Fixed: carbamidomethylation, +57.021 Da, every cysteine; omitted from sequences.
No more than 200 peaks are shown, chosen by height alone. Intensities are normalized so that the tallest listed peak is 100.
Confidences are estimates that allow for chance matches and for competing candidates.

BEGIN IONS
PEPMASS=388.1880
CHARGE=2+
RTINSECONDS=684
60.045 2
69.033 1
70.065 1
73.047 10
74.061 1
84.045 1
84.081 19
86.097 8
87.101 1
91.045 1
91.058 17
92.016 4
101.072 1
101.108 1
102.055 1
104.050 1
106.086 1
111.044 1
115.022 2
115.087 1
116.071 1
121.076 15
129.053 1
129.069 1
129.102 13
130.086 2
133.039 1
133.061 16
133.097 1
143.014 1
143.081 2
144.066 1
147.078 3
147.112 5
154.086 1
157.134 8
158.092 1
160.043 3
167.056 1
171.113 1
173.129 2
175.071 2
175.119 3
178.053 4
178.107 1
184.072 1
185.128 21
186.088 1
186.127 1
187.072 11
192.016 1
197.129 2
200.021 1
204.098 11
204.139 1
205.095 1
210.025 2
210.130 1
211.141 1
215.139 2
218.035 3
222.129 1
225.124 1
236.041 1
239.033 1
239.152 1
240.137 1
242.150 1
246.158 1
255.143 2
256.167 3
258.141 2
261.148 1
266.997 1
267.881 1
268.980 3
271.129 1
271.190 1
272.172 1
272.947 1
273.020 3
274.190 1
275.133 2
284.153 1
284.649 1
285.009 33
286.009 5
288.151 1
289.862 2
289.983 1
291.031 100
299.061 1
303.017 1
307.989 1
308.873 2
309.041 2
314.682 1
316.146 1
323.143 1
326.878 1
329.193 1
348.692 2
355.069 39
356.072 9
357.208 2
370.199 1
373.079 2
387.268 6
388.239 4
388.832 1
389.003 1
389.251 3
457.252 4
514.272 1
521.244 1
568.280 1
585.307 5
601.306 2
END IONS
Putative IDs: {"SSSGGQPR": "high, 90%"}
Formula: C29H50N12O13
Cleavages seen: 5 of 7
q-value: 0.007
Species: Mus musculus
Precursor neutral mass: 774.361 Da
Annotation:
175.119: y1
272.172: y2
457.252: y4
514.272: y5
601.306: y6
175.071: b2
158.092: y1-NH3
255.143: y2-NH3
60.045: a1
147.078: a2
70.065: Imm-P
84.045: Imm-Q-NH3
101.072: Imm-Q

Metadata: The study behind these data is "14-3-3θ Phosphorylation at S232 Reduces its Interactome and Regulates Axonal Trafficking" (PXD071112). organism=Mus musculus. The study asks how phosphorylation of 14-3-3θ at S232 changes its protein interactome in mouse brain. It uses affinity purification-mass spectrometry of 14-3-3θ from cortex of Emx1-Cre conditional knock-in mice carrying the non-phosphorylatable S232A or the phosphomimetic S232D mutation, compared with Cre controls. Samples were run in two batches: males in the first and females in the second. The sample: material: cerebral cortex; genotype: 14-3-3θ S232D knock-in; sex: male; time: 3 months of age; extract: anti-14-3-3θ immunoprecipitation. Proteins were proteolysed with trypsin. Setup: LTQ Orbitrap Velos, HCD.